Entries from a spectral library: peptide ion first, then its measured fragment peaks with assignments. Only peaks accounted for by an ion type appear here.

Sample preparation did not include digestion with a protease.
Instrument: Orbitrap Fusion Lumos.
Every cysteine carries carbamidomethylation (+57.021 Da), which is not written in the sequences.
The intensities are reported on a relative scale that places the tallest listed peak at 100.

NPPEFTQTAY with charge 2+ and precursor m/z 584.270
897.41/100% = b8-H2O, 182.08/63% = y1, 136.08/38% = imm Y, 686.31/36% = b6, 814.37/31% = b7,
986.45/31% = b9, 668.30/30% = b6-H2O, 253.12/25% = y2, 915.42/25% = b8, 212.10/19% = b2,
1053.49/15% = y9, 184.11/13% = a2, 797.35/10% = b7-NH3, 968.45/10% = b9-H2O, 471.22/9% = internal PPEF,
669.29/8% = b6-NH3, 120.08/8% = imm F, 700.33/8% = internal PPEFTQ, 173.09/7% = internal TA, 438.20/7% = b4,
969.43/6% = b9-NH3, 572.27/6% = internal PPEFT, 958.46/6% = a9, 324.15/6% = internal PPE, 145.10/6% = internal TA-CO,
568.24/5% = b5-NH3, 101.07/5% = imm Q
Est. probability: 0.99

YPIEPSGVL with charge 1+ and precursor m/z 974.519
472.28/100% = y5, 503.25/85% = b4, 261.12/52% = b2, 233.13/35% = a2, 242.11/33% = internal PSG,
374.21/28% = b3, 475.25/25% = a4, 183.15/24% = internal PI-CO, 211.14/22% = internal PI, 136.08/18% = imm Y,
129.10/15% = internal GV-CO, 185.09/14% = internal PS, 244.13/10% = internal SGV, 224.10/10% = internal PSG-H2O, 601.32/10% = y6,
843.42/10% = b8, 811.46/10% = y8, 157.10/9% = internal GV, 454.26/8% = y5-H2O, 815.43/7% = a8,
581.29/6% = internal PIEPSG, 485.24/5% = b4-H2O, 375.22/5% = y4, 437.24/4% = internal PIEP, 744.36/4% = b7,
288.19/4% = y3
Est. probability: 0.99

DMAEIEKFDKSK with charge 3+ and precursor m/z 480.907
1194.63/100% = y10, 219.08/43% = a2, 129.10/34% = y1-H2O, 994.55/32% = y8, 881.47/18% = y7,
1123.60/16% = y9, 624.34/13% = y5, 1105.58/10% = y9-H2O, 201.09/10% = internal AE, 247.07/10% = b2,
752.43/9% = y6, 1176.62/9% = y10-H2O, 120.08/8% = imm F, 234.14/8% = y2, 362.24/5% = y3,
173.09/5% = internal AE-CO
Est. probability: 0.99